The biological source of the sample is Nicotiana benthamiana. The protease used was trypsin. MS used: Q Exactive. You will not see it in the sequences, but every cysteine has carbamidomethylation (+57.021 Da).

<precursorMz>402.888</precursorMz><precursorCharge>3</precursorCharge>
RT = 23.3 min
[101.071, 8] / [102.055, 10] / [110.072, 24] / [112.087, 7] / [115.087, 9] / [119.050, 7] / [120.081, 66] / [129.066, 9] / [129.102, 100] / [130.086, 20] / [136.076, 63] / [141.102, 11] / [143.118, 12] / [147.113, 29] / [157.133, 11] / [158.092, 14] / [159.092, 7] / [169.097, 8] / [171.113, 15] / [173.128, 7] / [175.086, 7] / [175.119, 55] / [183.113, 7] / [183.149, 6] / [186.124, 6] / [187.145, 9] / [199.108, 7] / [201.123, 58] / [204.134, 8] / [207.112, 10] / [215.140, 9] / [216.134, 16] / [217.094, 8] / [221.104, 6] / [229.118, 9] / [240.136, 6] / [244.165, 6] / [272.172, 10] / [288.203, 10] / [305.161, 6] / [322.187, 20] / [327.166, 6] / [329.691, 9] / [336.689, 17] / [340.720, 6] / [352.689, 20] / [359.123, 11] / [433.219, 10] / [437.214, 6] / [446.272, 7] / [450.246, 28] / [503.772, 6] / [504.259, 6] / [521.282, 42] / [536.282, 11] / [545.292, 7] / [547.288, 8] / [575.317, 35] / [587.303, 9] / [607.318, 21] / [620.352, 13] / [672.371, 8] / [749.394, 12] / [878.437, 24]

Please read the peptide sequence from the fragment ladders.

A neutral mass of 1205.642 Da follows from the precursor at m/z 402.888 with charge 3+.

The y ions, taken from the C-terminus, build up from water plus a proton (19.018):
y1 175.119: +156.101 = R
y2 322.187: +147.068 = F
y3 450.246: +128.059 = Q
y4 521.282: +71.036 = A
y5 620.352: +99.070 = V
y6 749.394: +129.042 = E
y7 878.437: +129.043 = E
The last y ion falls 328.21 short of MH+, which corresponds to a stretch that the mass alone does not identify

b ions in order from the N-terminus, measured from a proton (1.007):
b2 201.123: +200.116 = possibly L/I + S, or T + V
b? 587.303: +386.180 = a stretch that the mass alone does not identify

Joining the ladders at b 201.123 and y 878.437: 128.10 = K

Putting the steps together: [200.116]KEEVAQFR. This is not a full sequence.

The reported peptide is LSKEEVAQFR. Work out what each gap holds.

- LS: calculated 200.116, observed 200.116
Calculated mass 1205.640 Da; observed 1205.642 Da.

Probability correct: 99%
Peak labels: 120.081 imm(F) | 201.123 b2 | 175.119 y1 | 521.282 y4 | 450.246 y3 | 878.437 y7 | 322.187 y2 | 158.092 y1-NH3 | 620.352 y5 | 749.394 y6 | 102.055 imm(E) | 433.219 y3-NH3 | 587.303 b5 | 547.288 y9++ | 101.071 imm(Q) | 173.128 a2 | 183.113 b2-H2O | 112.087 imm(R-NH3) | 504.259 y4-NH3 | 305.161 y2-NH3 | 503.772 y8++